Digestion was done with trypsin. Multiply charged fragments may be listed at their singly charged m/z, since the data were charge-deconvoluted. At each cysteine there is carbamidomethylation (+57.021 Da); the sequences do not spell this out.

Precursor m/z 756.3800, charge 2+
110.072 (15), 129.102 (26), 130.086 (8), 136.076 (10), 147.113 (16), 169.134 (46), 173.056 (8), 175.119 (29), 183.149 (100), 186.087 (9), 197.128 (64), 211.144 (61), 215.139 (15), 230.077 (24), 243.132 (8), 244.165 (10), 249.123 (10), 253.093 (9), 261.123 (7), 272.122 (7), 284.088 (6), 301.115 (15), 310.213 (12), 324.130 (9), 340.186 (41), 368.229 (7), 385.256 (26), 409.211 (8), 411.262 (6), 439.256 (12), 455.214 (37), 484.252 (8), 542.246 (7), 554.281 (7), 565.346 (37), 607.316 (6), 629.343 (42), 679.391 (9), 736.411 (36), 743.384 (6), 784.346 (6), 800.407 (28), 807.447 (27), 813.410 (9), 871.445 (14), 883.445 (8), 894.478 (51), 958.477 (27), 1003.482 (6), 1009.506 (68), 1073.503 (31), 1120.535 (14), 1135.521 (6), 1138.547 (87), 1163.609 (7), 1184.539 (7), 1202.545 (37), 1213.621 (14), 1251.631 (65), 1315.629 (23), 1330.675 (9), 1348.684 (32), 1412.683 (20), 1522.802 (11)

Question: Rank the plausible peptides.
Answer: VPLEDSAGNPM[Oxidation]PIR (0.99)

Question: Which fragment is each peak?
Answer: 175.119: y1; 385.256: y3; 629.343: y5; 743.384: y6; 800.407: y7; 871.445: y8; 958.477: y9; 1073.503: y10; 1202.545: y11; 1315.629: y12; 1412.683: y13; 197.128: b2; 310.213: b3; 439.256: b4; 554.281: b5; 368.229: y3-17; 565.346: y5-64; 679.391: y6-64; 736.411: y7-64; 807.447: y8-64; 894.478: y9-64; 1009.506: y10-64; 1138.547: y11-64; 1184.539: y11-18; 1251.631: y12-64; 1348.684: y13-64; 169.134: a2; 411.262: a4; 340.186: int PLE; 455.214: int PLED; 542.246: int PLEDS

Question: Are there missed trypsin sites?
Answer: No.

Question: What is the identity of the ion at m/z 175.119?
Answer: m/z 175.119 is identified as y1, representing the last residue (R), charge 1+.